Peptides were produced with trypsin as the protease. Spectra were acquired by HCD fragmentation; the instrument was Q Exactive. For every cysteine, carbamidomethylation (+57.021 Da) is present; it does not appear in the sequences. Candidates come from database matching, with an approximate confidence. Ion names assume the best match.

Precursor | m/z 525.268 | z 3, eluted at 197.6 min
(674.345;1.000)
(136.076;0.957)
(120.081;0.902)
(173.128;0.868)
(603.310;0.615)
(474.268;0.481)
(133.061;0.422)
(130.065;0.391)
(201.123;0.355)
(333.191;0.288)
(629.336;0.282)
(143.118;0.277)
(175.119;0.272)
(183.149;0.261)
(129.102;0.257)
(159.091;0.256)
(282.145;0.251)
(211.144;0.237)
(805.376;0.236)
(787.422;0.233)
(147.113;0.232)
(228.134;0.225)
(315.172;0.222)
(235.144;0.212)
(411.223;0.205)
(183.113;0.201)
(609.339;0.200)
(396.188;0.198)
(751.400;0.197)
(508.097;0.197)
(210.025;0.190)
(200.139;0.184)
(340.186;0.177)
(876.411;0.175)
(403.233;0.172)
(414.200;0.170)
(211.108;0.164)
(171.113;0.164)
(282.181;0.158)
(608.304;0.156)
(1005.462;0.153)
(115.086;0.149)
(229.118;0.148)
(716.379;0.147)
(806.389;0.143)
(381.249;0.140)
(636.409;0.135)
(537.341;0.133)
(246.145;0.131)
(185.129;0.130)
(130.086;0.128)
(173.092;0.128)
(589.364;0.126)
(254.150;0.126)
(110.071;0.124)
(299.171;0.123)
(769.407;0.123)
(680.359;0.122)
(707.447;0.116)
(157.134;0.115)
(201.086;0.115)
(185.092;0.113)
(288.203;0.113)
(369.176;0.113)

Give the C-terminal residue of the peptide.
Glutamate, E.

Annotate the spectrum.
403.233: y3
474.268: y4
603.310: y5
674.345: y6
805.376: y7
876.411: y8
1005.462: y9
608.304: y11++
201.123: b2
769.407: b8
183.113: b2-H2O
680.359: b7-H2O
751.400: b8-H2O
173.128: a2
340.186: internal PLE
411.223: internal PLEA

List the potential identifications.
1) SLGTPLEAMAEAVRE (very high)

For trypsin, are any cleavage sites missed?
1, namely after R14.

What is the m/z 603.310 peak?
That's y5 at m/z 603.310, in other words the last 5 residues (EAVRE), charge 1+.